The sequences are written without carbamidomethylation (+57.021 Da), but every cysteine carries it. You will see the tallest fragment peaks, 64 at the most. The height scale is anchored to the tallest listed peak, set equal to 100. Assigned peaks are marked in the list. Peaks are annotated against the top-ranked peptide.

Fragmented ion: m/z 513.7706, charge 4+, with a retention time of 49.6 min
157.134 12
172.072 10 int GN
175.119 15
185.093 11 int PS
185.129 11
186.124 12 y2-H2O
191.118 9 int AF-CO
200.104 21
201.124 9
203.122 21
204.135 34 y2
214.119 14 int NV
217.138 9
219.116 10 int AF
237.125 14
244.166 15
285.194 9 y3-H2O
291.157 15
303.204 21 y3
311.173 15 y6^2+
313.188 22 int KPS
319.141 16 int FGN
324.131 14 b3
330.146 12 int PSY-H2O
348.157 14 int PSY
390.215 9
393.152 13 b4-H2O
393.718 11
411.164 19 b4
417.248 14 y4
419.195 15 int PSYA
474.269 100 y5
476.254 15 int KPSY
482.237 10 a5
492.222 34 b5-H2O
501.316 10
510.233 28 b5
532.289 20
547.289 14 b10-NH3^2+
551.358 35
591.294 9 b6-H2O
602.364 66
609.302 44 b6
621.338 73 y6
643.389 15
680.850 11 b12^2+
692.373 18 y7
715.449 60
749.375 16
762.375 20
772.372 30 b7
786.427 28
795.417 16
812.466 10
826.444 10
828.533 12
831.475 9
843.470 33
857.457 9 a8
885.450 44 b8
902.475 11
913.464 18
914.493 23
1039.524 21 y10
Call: GEHSVVYLKPSYAFGNVGK (confidence 99%)
Modifications: none
Calculated mass: 2051.0476 Da
Error: +2.8 ppm
Explained intensity: 56%
Bonds covered: 13 of 18
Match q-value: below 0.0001
Taxon: Zalophus californianus
Residues whose order the peaks leave open: G1-H3, P10-Y12, G18-K19

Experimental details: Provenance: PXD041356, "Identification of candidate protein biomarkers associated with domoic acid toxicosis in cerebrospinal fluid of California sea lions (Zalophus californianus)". Derived from Zalophus californianus. Recorded for this sample: material: cerebrospinal fluid; setting: stranded animals in rehabilitation, collected post-mortem. Digestion: trypsin. Instrument | Orbitrap Fusion Lumos.